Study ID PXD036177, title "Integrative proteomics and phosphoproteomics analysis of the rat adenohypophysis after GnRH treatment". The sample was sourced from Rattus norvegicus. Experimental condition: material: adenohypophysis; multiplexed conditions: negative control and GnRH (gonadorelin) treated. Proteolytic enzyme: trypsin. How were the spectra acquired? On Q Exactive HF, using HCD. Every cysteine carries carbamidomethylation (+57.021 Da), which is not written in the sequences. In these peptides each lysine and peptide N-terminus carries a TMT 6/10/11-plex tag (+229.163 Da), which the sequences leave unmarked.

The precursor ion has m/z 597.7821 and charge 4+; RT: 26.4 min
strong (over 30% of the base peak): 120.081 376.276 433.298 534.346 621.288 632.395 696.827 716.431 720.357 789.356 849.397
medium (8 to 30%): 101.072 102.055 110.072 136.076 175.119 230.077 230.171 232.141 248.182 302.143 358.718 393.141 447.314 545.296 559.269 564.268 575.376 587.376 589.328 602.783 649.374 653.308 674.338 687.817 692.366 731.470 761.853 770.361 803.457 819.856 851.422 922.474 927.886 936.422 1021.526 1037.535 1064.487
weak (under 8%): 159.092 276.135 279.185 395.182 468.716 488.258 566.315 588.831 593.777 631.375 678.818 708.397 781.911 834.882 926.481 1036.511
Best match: SCSGVEFSTSGSSNTDTGK plus a sodium ion in place of a proton (+21.982 Da), site not determined
How sure: 0.90
Other contenders: nothing close
Protein match: Non-selective voltage-gated ion channel VDAC2 (Vdac2, P81155)
Residues: 47-65
Taxon: Rattus norvegicus
Measured neutral mass: 2387.099 Da
Interpreted peaks:
* 102.055 = imm E
* 120.081 = imm F
* 230.171 = tag ion
* 376.276 = y1
* 433.298 = y2
* 534.346 = y3
* 559.269 = y9(2+)
* 564.268 = b3
* 593.777 = y10-H2O(2+)
* 602.783 = y10(2+)
* 621.288 = b4
* 653.308 = y11(2+)
* 687.817 = y12-H2O(2+)
* 692.366 = a5
* 696.827 = y12(2+)
* 720.357 = b5
* 761.853 = y13-NH3(2+)
* 770.361 = y13(2+)
* 834.882 = y14(2+)
* 849.397 = b6